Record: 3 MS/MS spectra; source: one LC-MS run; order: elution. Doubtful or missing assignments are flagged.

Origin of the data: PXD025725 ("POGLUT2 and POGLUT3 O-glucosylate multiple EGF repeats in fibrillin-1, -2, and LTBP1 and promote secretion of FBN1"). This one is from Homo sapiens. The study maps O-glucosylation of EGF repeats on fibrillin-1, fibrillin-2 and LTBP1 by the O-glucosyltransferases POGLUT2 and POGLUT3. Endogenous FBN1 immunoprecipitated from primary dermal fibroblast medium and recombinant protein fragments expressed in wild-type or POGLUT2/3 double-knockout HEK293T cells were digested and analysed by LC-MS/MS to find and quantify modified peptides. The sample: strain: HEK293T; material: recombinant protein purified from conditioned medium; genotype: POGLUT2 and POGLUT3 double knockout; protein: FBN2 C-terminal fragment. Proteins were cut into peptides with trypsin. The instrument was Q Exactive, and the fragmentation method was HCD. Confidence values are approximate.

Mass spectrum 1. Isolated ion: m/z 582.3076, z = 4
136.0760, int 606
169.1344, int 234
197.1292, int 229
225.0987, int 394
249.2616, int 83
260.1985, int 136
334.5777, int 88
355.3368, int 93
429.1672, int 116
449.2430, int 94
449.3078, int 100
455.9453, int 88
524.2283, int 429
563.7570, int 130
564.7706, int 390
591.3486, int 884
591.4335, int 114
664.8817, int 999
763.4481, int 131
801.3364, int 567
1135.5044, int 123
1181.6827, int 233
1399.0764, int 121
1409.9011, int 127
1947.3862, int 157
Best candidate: SHPAMYNPVFPMNNRPIVIK via the M+1 peak (confidence 0.90)
Chemical formula: C106H165N29O26S2
Calculated monoisotopic mass: 2324.1922 Da
Share of listed intensity explained: 73%
Bond coverage: 6 of 19
Peak identities:
664.8817 y11^2+
591.3486 y10^2+
136.0760 Y immonium
801.3364 b7
524.2283 b5
225.0987 b2
169.1344 int(PV-CO)
1181.6827 y10
197.1292 int(PV)
260.1985 y2
563.7570 b10-H2O^2+

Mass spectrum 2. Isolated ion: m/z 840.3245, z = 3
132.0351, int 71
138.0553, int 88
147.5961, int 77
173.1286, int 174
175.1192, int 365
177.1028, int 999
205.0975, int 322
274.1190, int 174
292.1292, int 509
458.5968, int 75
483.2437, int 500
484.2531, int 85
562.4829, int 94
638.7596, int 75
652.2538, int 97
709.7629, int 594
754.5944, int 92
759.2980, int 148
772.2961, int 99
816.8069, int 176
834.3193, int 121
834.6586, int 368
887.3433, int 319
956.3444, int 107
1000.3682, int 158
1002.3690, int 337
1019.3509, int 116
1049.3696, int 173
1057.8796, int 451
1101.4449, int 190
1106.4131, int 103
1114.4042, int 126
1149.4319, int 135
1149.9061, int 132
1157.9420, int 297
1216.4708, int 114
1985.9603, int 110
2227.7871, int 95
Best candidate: GFSLDATGLNC(cam)EDVDEC(cam)DGNHR with a calcium ion in place of two protons (+37.947 Da) (unlocalised) (confidence 0.40) / something unlisted (confidence 0.60)
Peak identities:
177.1028 a2
292.1292 b3
483.2437 y4
1057.8796 y18^2+
175.1192 y1
1002.3690 y8
205.0975 b2
887.3433 y7
1157.9420 y20^2+
1101.4449 y9
274.1190 b3-H2O
1049.3696 y18-NH3^2+
1000.3682 y17^2+
1149.4319 y20-NH3^2+
834.3193 p-H2O^3+
1216.4708 y10
956.3444 y16-NH3^2+
772.2961 y20^3+

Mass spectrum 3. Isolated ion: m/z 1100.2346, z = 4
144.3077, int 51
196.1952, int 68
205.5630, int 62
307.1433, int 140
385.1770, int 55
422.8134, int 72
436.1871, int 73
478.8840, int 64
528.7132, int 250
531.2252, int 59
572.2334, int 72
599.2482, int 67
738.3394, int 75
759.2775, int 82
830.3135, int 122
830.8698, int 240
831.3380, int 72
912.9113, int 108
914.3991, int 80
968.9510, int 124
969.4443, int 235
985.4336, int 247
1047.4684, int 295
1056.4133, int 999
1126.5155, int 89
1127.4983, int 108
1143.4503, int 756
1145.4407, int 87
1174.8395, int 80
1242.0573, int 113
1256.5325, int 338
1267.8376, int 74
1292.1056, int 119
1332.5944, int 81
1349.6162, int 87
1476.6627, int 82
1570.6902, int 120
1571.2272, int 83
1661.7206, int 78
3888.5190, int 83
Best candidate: VGQGHC(cam)VSGM(ox)GFNKGQYLSLDTEVDEENALSPEAC(cam)YEC(cam)K via the M+3 peak (confidence 0.80) / VGQGHC(cam)VSGM(ox)GFNKGQYLSLDTEVDEEN(deam)ALSPEAC(cam)YEC(cam)K via the M+2 peak (confidence 0.05) / something unlisted (confidence 0.15)
Peak identities (top candidate):
1056.4133 y8
1143.4503 y9
1256.5325 y10
528.7132 y8^2+
985.4336 b27^3+
830.8698 b16^2+
969.4443 b18^2+ 13C
307.1433 y2
968.9510 b18^2+
830.3135 y6
1126.5155 b21^2+
759.2775 y5
1661.7206 b31-NH3^2+
738.3394 b7
436.1871 y3
572.2334 y9^2+
599.2482 y4